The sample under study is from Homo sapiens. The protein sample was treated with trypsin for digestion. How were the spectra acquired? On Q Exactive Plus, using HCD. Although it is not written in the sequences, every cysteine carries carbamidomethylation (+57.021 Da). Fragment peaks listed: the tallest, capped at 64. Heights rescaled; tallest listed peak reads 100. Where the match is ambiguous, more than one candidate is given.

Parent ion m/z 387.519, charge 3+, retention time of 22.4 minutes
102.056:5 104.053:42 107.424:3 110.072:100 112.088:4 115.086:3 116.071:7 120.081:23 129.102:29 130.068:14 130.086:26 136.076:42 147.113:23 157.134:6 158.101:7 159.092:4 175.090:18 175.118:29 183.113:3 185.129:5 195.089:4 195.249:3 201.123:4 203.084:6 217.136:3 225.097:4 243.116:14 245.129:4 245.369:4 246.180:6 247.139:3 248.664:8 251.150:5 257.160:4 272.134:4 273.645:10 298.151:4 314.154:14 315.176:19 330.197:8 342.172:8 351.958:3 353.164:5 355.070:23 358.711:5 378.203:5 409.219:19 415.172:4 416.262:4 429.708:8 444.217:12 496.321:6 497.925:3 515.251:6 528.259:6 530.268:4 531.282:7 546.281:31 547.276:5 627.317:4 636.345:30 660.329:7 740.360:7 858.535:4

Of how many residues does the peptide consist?
10 residues in total.

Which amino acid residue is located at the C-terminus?
Arginine (R).

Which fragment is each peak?
104.05 Imm-M, 110.07 Imm-H, 112.09 Imm-R-NH3, 120.08 Imm-F, 136.08 Imm-Y, 175.09 a2, 175.12 y1, 195.09 int GH, 203.08 b2, 273.65 y4++, 342.17 y5++, 409.22 y3, 444.22 y7++, 515.25 y9++, 546.28 y4, 740.36 y6

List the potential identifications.
#1 MAAFGHHAYR (confidence 0.99)

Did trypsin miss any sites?
None were missed.

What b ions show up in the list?
b2.